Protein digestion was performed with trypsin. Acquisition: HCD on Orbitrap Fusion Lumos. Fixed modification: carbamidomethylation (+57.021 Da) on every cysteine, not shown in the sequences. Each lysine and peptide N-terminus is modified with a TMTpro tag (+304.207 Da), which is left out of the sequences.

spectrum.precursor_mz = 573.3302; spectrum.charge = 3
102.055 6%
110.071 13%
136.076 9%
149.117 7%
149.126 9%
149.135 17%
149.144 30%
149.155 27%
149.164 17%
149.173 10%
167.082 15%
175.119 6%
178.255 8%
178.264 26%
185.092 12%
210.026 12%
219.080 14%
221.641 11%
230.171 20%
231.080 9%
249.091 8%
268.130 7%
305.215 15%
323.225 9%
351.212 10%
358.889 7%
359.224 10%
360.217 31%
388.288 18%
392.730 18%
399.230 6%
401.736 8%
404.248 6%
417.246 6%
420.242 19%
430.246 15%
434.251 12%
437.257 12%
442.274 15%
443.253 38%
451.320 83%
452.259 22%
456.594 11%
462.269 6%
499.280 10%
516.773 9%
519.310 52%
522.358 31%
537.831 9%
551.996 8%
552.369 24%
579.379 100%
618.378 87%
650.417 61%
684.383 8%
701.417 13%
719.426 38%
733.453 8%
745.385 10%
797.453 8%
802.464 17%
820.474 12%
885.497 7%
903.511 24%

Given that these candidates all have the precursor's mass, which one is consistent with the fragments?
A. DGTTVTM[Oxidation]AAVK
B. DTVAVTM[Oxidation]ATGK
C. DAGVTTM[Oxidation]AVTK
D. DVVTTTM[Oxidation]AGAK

Answer: D
Count of matched b and y ions: 2 for A, 2 for B, 3 for C and 11 for D.

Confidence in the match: 0.99
Peak labels: 219.080 is int. M[Oxidation]A, 231.080 is int. TM[Oxidation]-H2O, 249.091 is int. TM[Oxidation], 305.215 is whole tag, 399.230 is y5^2, 420.242 is b1, 451.320 is y1, 519.310 is b2, 522.358 is y2, 551.996 is p-CH4SO^3, 579.379 is y3, 618.378 is b3, 650.417 is y4, 701.417 is b4-H2O, 719.426 is b4, 733.453 is y5-CH4SO, 797.453 is y5, 802.464 is b5-H2O, 820.474 is b5, 903.511 is b6-H2O